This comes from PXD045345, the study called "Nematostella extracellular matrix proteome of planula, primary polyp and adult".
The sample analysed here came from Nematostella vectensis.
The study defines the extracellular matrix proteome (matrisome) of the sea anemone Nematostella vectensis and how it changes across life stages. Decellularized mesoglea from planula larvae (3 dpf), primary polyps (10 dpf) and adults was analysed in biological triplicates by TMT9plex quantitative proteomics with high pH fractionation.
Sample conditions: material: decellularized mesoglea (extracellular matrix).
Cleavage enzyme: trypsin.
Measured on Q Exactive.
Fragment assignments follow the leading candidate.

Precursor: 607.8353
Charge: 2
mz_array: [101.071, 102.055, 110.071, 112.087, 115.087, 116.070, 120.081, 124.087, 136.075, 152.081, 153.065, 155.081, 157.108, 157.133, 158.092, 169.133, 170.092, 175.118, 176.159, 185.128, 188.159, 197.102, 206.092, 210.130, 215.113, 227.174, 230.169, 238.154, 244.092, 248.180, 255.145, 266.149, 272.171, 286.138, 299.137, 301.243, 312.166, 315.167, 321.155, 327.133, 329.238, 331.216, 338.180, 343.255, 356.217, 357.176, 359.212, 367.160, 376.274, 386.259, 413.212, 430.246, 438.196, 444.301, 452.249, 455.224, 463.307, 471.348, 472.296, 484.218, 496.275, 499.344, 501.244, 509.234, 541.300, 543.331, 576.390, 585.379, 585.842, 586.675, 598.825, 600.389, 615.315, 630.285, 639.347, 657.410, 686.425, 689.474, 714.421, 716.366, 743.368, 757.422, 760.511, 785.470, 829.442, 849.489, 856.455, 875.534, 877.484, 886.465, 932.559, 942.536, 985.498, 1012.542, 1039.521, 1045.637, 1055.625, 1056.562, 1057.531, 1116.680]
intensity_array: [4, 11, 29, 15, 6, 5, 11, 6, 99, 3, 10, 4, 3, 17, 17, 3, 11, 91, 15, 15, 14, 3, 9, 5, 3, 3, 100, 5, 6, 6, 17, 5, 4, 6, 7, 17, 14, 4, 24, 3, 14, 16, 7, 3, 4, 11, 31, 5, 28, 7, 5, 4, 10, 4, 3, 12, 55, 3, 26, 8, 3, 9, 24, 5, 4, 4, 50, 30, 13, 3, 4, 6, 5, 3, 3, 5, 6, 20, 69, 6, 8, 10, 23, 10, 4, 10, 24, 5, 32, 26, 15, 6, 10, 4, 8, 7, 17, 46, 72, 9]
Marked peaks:
imm E 102.055
imm R-NH3 112.087
imm Y 136.075
y1-H2O 157.108
y1-NH3 158.092
y1 175.118
intact tag 230.169
y2-NH3 321.155
a1 331.216
y2 338.180
internal-LLE 356.217
b1 359.212
a2 444.301
b2 472.296
y3-NH3 484.218
y3 501.244
b3 585.379
prec-H2O 2+ 598.825
y4 630.285
a4 686.425
b4 714.421
y5 743.368
a5 849.489
y6 856.455
b5 877.484
Putative IDs: {"(+229.16)-ELLEYYR": "99%"}
Calculated monoisotopic mass: 1213.6546 Da
Mass error: +1.2 ppm
Matched intensity: 44%
Bonds covered: 6 of 6
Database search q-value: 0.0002
Protein: Coiled-coil domain-containing protein 77 (NEMVEDRAFT_v1g214804, A7SN36)
Measured neutral mass: 1213.656 Da